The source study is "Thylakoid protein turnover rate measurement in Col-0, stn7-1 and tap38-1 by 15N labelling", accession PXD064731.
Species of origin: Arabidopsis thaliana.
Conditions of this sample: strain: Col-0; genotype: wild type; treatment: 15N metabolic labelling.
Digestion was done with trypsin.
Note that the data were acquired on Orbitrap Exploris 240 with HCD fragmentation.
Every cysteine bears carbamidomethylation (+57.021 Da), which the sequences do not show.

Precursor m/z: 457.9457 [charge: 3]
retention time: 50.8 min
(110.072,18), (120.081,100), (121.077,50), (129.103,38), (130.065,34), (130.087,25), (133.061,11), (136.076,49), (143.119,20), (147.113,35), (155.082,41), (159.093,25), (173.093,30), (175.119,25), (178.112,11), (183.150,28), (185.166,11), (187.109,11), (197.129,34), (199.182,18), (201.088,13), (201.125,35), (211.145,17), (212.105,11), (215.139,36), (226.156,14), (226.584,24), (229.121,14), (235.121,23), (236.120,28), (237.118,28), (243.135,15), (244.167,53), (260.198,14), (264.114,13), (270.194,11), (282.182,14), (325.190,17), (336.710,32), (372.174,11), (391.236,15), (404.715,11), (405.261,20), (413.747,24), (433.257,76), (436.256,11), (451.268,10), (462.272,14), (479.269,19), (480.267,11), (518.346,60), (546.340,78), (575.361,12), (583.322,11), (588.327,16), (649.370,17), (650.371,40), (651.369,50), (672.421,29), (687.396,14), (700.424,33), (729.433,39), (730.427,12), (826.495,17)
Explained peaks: 120.08: imm(F), 129.10: y1-H2O, 130.09: y1-NH3, 136.08: imm(Y), 147.11: y1, 226.16: y2-H2O, 244.17: y2, 270.19: b2, 282.18: internal PLA, 336.71: y6++, 391.24: y3, 405.26: a3, 413.75: y8++, 433.26: b3, 436.26: internal PGPLA, 462.27: y4, 518.35: a4, 546.34: b4, 575.36: y5, 672.42: a6, 700.42: b6, 729.43: y7, 826.50: y8
Candidate: RLYIPGPLAFPK
Conf.: 99%
Runners-up: none in contention
Modified residues: none
Elemental formula: C68H106N16O14
Explained intensity: 48%
Measured neutral mass: 1370.815 Da
Order taken from the database: R1-L2